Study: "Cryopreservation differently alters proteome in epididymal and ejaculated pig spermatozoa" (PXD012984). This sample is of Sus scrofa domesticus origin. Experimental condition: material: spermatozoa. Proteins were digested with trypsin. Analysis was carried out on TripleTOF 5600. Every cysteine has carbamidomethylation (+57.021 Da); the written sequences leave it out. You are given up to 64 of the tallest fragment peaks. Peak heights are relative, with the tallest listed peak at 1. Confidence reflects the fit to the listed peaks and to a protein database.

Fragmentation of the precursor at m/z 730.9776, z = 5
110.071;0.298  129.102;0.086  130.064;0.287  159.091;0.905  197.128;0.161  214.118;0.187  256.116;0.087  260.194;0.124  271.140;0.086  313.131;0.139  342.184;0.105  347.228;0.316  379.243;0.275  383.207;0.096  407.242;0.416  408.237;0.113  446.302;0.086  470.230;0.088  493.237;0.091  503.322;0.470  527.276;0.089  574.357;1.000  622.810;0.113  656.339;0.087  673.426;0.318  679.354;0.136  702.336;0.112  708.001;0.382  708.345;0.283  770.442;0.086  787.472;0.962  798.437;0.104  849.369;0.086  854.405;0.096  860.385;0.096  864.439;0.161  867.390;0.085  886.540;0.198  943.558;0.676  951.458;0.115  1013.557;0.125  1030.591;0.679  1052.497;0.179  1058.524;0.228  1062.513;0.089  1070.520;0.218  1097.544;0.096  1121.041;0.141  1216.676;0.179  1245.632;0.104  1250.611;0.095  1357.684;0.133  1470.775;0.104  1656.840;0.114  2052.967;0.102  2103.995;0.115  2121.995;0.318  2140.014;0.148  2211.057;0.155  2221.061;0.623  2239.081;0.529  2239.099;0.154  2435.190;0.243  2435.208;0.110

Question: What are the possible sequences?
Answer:
1) LGVHPLSCHGWILGEHGDSSVPVWSGVNVAGVSLK | 99%

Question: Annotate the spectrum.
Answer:
* 260.19 = y2 +LK
* 347.23 = y3 +S
* 446.30 = y4 +V
* 503.32 = y5 +G
* 574.36 = y6 +A
* 673.43 = y7 +V
* 787.47 = y8 +N
* 886.54 = y9 +V
* 943.56 = y10 +G
* 1030.59 = y11 +S
* 1216.68 = y12 +W
* 407.24 = b4
* 864.44 = b8
* 1058.52 = b10 +HG
* 622.81 = b11(2+) +W
* 1357.68 = b12 +I
* 679.35 = b12(2+)
* 1470.78 = b13 +L
* 1656.84 = b15 +GE
* 2052.97 = b19
* 2140.01 = b20 +S
* 1070.52 = b20(2+)
* 2239.08 = b21 +V
* 2435.19 = b23 +PV
* 129.10 = y1-18
* 770.44 = y8-17
* 1013.56 = y11-17
* 2122.00 = b20-18
* 2221.06 = b21-18
* 197.13 = int VP
* 214.12 = int VN
* 271.14 = int GVN
* 383.21 = int PVW
* 110.07 = imm(H)
* 159.09 = imm(W)

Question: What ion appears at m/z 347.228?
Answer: The peak at m/z 347.228 belongs to y3, i.e. the last 3 residues (SLK), charge 1+.